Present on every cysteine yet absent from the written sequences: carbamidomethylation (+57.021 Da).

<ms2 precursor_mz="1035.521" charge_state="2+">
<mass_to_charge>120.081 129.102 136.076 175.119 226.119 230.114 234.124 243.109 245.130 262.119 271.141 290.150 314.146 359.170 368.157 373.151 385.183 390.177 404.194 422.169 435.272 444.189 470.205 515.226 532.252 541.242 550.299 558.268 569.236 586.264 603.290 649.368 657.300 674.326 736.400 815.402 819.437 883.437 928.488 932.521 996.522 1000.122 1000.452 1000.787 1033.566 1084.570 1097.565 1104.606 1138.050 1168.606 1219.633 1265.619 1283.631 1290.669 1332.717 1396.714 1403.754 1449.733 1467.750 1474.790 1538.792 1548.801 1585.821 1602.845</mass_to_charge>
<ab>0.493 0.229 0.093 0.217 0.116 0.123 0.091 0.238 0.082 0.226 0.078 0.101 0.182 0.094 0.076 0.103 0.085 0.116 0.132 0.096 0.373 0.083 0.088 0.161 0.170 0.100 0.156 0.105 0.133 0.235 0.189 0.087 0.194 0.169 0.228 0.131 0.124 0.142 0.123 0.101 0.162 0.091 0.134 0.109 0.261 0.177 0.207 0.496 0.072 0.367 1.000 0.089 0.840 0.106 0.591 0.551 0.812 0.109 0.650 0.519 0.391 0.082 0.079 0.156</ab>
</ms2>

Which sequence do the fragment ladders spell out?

The precursor's neutral mass is 2069.027 Da, given m/z 1035.521 and charge 2+.

Take water plus a proton (19.018) as the start and read the y series from the C-terminus:
y1 175.119: +156.101 = R
y3 435.272: +260.153 = possibly F + L/I
y4 550.299: +115.027 = D
y5 649.368: +99.069 = V
y6 736.400: +87.032 = S
y7 883.437: +147.037 = M(+15.99)
y8 996.522: +113.085 = L/I
y9 1097.565: +101.043 = T
y10 1168.606: +71.041 = A
y11 1283.631: +115.025 = D
y12 1396.714: +113.083 = L/I
y13 1467.750: +71.036 = A
y14 1538.792: +71.042 = A
The last y ion falls 531.24 short of MH+, which corresponds to a gap of unknown composition

b ladder, starting at 1.007 for a proton, read from the N-terminus:
b? 290.150: +289.143 = a gap of unknown composition
b? 404.194: +114.044 = N
b? 532.252: +128.058 = Q
b? 603.290: +71.038 = A
b? 674.326: +71.036 = A

From these steps alone: <gap 289.143>NQAALDATLM(ox)SVD<gap 260.153>R. I and L are not distinguished.

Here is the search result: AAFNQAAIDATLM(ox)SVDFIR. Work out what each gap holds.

- AAF: calculated 289.143, observed 289.143
- FI: calculated 260.152, observed 260.153
Whole peptide: calculated 2069.025 Da, measured 2069.027.

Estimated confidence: 0.99
Identified fragments: 1219.633 (y11-64); 1283.631 (y11); 1403.754 (y13-64); 1467.750 (y13); 1332.717 (y12-64); 1396.714 (y12); 1474.790 (y14-64); 1104.606 (y10-64); 120.081 (imm F); 1538.792 (y14); 435.272 (y3); 1168.606 (y10); 1033.566 (y9-64); 243.109 (int NQ); 586.264 (b6-17); 736.400 (y6); 262.119 (int FN); 175.119 (y1); 1097.565 (y9); 657.300 (b7-17); 603.290 (b6); 314.146 (int NQA); 532.252 (b5); 674.326 (b7); 996.522 (y8); 515.226 (b5-17); 550.299 (y4); 1602.845 (y15-64); 883.437 (y7); 404.194 (b4); 819.437 (y7-64); 390.177 (int FNQ); 1449.733 (y13-18); 290.150 (b3); 932.521 (y8-64); 234.124 (int FN-28); 1265.619 (y11-18); 649.368 (y5); 385.183 (int NQAA); 271.141 (int QAA)